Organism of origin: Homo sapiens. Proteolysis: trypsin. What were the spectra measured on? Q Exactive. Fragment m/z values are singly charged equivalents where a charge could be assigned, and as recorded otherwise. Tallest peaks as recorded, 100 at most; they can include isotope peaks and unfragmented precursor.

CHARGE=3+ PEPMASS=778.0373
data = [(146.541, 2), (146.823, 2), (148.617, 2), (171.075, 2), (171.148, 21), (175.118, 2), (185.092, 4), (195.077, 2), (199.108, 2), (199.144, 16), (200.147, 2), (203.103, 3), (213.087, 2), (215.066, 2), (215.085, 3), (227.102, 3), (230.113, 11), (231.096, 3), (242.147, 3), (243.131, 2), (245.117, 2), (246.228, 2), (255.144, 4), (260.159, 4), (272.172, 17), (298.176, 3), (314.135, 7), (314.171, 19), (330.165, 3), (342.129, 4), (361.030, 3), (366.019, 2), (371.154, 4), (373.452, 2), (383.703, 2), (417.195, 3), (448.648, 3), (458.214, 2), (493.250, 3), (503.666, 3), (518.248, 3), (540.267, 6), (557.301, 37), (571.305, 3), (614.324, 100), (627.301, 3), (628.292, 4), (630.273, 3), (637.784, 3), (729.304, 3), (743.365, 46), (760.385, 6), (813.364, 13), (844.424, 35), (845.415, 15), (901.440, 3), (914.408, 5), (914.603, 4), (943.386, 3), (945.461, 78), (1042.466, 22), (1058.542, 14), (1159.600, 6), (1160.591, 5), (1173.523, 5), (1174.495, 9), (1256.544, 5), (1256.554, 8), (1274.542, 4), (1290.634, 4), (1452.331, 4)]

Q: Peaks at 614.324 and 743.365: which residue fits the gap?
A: Between the peaks lies a gap of 129.041, matching glutamate (E), for which the residue mass is 129.043.

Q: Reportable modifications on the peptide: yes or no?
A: No, none.

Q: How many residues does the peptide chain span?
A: Its length is 22 residues.

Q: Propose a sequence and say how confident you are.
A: VVDPESGETQMTLTTEGPSTPR
Match confidence: confident
Next best: n/a

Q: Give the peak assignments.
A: 175.12 y1 | 272.17 y2 | 557.30 y5 | 614.32 y6 | 743.37 y7 | 844.42 y8 | 945.46 y9 | 1058.54 y10 | 1159.60 y11 | 1290.63 y12 | 760.39 y14²⁺ | 199.14 b2 | 314.17 b3 | 540.27 b5 | 627.30 b6 | 813.36 b8 | 914.41 b9 | 1042.47 b10 | 1173.52 b11 | 1274.54 b12 | 255.14 y2-NH3 | 571.31 y11-H2O²⁺ | 1256.54 b12-H2O | 171.15 a2 | 185.09 int PS | 199.11 int TP | 203.10 int TT | 213.09 int DP | 227.10 int PE | 230.11 int TQ | 231.10 int ET | 314.14 int PES | 342.13 int DPE | 371.15 int PESG | 200.15 b2 M+1

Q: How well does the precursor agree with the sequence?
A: That is an error of 0.0 ppm, since the calculated m/z is 778.0373.

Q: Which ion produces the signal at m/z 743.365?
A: The peak at m/z 743.365 is y7: the last 7 residues (EGPSTPR), charge 1+.

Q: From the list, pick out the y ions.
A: y1, y2, y5, y6, y7, y8, y9, y10, y11, y12 and y14.